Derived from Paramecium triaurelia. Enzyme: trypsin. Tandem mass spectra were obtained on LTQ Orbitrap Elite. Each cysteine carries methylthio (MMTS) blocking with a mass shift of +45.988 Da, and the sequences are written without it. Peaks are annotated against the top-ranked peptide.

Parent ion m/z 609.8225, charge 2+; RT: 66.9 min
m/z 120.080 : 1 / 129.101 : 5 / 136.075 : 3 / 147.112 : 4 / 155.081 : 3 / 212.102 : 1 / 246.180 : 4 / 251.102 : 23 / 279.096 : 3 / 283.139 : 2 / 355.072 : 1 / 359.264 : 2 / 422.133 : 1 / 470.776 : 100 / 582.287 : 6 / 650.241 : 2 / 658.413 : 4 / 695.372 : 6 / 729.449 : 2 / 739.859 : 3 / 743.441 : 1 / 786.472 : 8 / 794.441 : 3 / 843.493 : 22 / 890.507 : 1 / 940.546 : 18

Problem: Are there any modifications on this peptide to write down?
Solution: No, none.

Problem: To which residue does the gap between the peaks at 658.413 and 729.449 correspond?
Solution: Peak-to-peak difference 71.036; matches alanine (A), residue mass 71.037.

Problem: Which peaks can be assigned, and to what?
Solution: {"y1": 147.11, "y2": 246.18, "y3": 359.26, "y6": 658.41, "y7": 729.45, "y8": 786.47, "y9": 843.49, "y10": 940.55, "y10 2+": 470.78, "b2": 279.10, "y1-H2O": 129.10, "a2": 251.10, "int(PG)": 155.08, "int(PGG)": 212.10, "int(PGGA)": 283.14, "immonium Y": 136.08}

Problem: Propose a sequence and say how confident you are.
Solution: DYPGGAGEIIVK, confident, 99%

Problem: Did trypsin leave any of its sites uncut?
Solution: The peptide contains none.

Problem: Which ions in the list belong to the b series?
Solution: b2.

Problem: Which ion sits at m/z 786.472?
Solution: Peak m/z 786.472 -> y8: the last 8 residues (GAGEIIVK), charge 1+.

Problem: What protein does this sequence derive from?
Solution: Uncharacterized protein (POCTA_138.1.T0400055, A0A8S1U9F2, Paramecium octaurelia), residues 127 to 138 (shared; other genes: 4).